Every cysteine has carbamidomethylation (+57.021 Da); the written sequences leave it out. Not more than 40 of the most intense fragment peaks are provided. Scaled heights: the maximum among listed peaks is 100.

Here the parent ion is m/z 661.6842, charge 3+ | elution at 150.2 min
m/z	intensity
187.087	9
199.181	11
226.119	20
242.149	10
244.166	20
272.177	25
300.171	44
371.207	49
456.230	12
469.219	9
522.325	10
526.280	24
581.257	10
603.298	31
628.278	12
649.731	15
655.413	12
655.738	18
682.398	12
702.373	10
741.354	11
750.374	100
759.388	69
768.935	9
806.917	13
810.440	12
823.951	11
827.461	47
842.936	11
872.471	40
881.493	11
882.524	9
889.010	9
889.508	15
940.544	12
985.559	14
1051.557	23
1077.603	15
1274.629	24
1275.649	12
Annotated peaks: y4+ 456.230, y5+ 603.298, y6+ 702.373, y7+ 759.388, y8+ 872.471, y9+ 985.559, y11+ 1274.629, y13++ 750.374, y14++ 806.917, b2+ 300.171, b3+ 371.207, a2+ 272.177, internal PQ 226.119, internal PQCQ(+0.98)L 628.278, internal PQCQ(+0.98)LL 741.354
Proposed peptide: LWALPQCQ(+0.98)LLGVFSGHR
Match probability: 0.95
Mods: deamidation on Q8
Mass error: +5.6 ppm
Taxon: Homo sapiens
Neutral mass: 1982.031 Da
Order taken from the database: L1-W2, P5-Q6, C7-Q8, S14-R17

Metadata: Sample from Homo sapiens. Digestion was done with trypsin. Tandem mass spectra were obtained by HCD.